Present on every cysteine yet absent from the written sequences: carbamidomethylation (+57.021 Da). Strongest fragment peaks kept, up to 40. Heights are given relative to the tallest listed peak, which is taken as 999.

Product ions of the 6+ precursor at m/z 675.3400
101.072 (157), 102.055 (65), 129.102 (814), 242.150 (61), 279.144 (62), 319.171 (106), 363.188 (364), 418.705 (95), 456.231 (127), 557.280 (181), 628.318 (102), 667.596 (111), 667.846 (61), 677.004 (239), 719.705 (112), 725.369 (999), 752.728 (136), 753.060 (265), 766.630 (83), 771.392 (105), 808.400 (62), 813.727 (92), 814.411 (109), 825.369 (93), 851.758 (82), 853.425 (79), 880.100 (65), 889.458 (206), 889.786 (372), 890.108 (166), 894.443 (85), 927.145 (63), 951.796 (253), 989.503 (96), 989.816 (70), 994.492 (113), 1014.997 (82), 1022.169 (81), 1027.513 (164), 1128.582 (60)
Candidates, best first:
#1 VKTDRPLPENPYHSRPRPDPSPEIEGDLQPATHGSR isolated at M+1 (50%)
#2 VKTDRPLPEN[+0.9840]PYHSRPRPDPSPEIEGDLQPATHGSR (15%)
#3 other (35%)
Either deamidation, or the instrument picked a heavier isotope.
Observed mass: 4045.996 Da (M+1 peak)
Peak assignments, taking the likeliest candidate: 101.072 -> Imm-Q, 102.055 -> Imm-E, 242.150 -> int LQ, 279.144 -> y5 2+, 319.171 -> y3, 363.188 -> y7 2+, 418.705 -> y8-NH3 2+, 456.231 -> y4, 557.280 -> y5, 628.318 -> y6, 725.369 -> y7, 752.728 -> b19 3+, 753.060 -> b19 3+ M+1, 853.425 -> y8, 889.458 -> b23 3+, 889.786 -> b23 3+ M+1, 927.145 -> b24 3+, 1027.513 -> b27 3+, 1128.582 -> b19 2+

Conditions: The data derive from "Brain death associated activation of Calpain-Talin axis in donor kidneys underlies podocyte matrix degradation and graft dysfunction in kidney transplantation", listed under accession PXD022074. The material is from Homo sapiens. Experimental condition: run type: fraction series; material: kidney cortex biopsy, pooled; fraction: gel slice 20. Digestion was done with trypsin. Instrument = Q Exactive HF.